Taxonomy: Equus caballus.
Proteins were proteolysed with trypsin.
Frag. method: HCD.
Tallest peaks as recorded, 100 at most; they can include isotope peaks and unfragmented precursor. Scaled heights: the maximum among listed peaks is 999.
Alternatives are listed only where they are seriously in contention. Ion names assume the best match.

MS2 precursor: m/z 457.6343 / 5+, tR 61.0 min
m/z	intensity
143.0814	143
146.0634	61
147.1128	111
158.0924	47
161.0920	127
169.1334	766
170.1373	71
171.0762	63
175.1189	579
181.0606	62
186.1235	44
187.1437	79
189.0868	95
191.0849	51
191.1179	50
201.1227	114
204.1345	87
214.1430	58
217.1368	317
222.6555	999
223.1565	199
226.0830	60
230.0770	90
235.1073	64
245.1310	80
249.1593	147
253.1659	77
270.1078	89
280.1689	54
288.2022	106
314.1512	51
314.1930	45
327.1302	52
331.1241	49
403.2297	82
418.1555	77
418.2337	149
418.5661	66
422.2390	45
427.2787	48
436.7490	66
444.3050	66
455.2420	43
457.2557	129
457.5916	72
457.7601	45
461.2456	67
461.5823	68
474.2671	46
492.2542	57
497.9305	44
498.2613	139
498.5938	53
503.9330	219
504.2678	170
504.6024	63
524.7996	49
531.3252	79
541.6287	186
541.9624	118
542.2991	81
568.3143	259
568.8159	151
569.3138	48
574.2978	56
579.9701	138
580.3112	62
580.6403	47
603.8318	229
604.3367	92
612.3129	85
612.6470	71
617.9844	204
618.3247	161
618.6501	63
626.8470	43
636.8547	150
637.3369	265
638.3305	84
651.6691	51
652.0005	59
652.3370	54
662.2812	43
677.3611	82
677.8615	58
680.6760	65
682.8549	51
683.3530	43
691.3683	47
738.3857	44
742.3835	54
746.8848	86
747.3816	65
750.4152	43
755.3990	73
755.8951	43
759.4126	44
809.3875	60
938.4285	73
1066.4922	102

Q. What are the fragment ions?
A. y3²⁺ 222.6555, y1 175.1189, a2 217.1368, y12³⁺ 503.9330, y15³⁺ 617.9844, y3²⁺ isotope 223.1565, y13³⁺ 541.6287, y12³⁺ isotope 504.2678, y15³⁺ isotope 618.3247, y10³⁺ 418.2337, y14³⁺ 579.9701, int. ST-CO 161.0920, y13³⁺ isotope 541.9624, int. ST 189.0868, int. ND 230.0770, y12-NH3²⁺ 746.8848, y13³⁺ 2nd isotope 542.2991, b2 245.1310, int. STND 418.1555, y12²⁺ 755.3990, y11³⁺ isotope 461.5823, y11³⁺ 461.2456, y3 444.3050, y7²⁺ 436.7490, y10³⁺ isotope 418.5661, y17³⁺ 680.6760, y12-NH3²⁺ isotope 747.3816, int. ST-H2O 171.0762, y12³⁺ 2nd isotope 504.6024, y16³⁺ isotope 652.0005, y3-NH3²⁺ 214.1430, y16³⁺ 2nd isotope 652.3370, y6-NH3 742.3835, y4²⁺ 280.1689, b3-H2O 314.1512, y16³⁺ 651.6691, y11-NH3²⁺ 682.8549, int. TND 331.1241, y3-NH3 427.2787, y11²⁺ 691.3683, y1-NH3 158.0924, y2-NH3 314.1930, y6 759.4126, y11-NH3²⁺ isotope 683.3530, b6 662.2812, y12²⁺ isotope 755.8951, y10²⁺ 626.8470

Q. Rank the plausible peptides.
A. LMSTNDLQESRHLAEDIRR
Confidence: 99%
Competing matches: -

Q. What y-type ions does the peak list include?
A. y1, y3, y4, y6, y7, y10, y11, y12, y13, y14, y15, y16 and y17.

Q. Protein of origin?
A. Legumain (LGMN, F6QSX9), residues 330 to 348.

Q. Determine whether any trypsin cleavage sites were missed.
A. Cleavage did not occur after R11 and R18; the total is 2.